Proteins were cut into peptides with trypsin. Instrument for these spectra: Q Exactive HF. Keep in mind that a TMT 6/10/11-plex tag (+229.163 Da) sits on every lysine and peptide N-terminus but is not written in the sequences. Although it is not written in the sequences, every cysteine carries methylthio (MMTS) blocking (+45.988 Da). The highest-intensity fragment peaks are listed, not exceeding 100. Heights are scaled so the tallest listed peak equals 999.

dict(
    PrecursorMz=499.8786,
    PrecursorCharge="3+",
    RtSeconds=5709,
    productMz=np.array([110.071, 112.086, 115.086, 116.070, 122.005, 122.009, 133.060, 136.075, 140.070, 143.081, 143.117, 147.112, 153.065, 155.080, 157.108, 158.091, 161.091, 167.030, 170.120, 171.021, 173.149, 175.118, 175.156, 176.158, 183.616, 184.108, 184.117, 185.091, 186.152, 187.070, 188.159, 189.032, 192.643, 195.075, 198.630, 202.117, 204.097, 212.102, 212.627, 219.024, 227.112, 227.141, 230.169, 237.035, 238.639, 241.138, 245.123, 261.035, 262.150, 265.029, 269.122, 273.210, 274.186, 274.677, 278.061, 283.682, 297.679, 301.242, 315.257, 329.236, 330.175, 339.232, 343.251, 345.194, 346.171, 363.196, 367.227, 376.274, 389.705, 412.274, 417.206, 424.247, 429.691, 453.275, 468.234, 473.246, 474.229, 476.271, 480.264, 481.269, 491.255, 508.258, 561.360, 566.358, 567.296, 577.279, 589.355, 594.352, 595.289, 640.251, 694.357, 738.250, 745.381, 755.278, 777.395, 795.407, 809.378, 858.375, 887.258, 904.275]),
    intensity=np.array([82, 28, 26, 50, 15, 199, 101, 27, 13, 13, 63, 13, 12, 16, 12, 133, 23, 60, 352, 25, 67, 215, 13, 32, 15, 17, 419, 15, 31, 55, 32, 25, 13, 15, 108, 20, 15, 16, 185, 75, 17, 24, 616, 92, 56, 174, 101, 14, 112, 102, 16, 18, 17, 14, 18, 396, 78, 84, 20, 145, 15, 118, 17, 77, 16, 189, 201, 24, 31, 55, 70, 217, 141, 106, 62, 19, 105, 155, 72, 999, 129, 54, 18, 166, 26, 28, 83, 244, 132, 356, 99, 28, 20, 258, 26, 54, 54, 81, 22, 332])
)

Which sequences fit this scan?
HGGICDCQTSR (prob. 99%)

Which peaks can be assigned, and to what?
| m/z | ion |
|---|---|
| 481.269 | b3 |
| 230.169 | intact tag |
| 184.117 | b1^2+ |
| 640.251 | y5 |
| 904.275 | y7 |
| 755.278 | y6 |
| 594.352 | b4 |
| 424.247 | b2 |
| 175.118 | y1 |
| 367.227 | b1 |
| 363.196 | y3 |
| 212.627 | b2^2+ |
| 241.138 | b3^2+ |
| 566.358 | a4 |
| 429.691 | b6^2+ |
| 158.091 | y1-17 |
| 491.255 | y4 |
| 339.232 | a1 |
| 262.150 | y2 |
| 453.275 | a3 |
| 474.229 | y4-17 |
| 265.029 | CD internal |
| 245.123 | y2-17 |
| 237.035 | CD-28 internal |
| 110.071 | H immonium |
| 858.375 | b6 |
| 297.679 | b4^2+ |
| 112.086 | R-17 immonium |
| 738.250 | y6-17 |
| 473.246 | y4-18 |
| 278.061 | CQ internal |
| 346.171 | y3-17 |
| 157.108 | y1-18 |

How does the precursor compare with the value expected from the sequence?
The deviation from the calculated m/z of 499.8805 is -3.7 ppm.